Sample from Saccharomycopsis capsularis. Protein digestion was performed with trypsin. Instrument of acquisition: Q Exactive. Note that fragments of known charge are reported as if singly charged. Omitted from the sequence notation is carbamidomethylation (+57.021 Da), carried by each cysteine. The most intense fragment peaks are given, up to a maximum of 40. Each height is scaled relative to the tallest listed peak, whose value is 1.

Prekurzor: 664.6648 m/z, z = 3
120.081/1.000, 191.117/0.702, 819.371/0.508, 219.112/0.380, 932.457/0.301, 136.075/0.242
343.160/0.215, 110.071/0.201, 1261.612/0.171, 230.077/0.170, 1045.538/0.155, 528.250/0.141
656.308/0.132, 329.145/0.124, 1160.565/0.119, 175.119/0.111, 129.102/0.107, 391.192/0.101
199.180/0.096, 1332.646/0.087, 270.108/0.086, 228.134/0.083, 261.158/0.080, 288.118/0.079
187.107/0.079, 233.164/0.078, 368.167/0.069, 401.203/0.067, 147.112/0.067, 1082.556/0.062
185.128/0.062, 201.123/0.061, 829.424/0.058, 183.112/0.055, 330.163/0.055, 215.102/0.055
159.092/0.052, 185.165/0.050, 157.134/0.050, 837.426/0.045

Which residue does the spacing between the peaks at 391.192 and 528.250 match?
Gap 137.058: histidine (H), residue mass 137.059.

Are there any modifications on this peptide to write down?
None.

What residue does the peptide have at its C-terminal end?
Arginine [R].

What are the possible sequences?
AFLNDVATDIIYQHSER
Est. probability: 99%

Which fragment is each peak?
immonium H (110.07); immonium F (120.08); immonium Y (136.08); y1 (175.12); internal DV-CO (187.11); a2 (191.12); internal DV (215.10); b2 (219.11); internal LN (228.13); internal ND (230.08); internal FL-CO (233.16); internal FL (261.16); internal ATD-H2O (270.11); internal ATD (288.12); internal NDV (329.15); internal TDI (330.16); internal LND (343.16); y3 (391.19); internal ATDI (401.20); y4 (528.25); y5 (656.31); y6 (819.37); y7 (932.46); y8 (1045.54); y9 (1160.57); y10 (1261.61); y11 (1332.65)

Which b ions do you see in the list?
b2.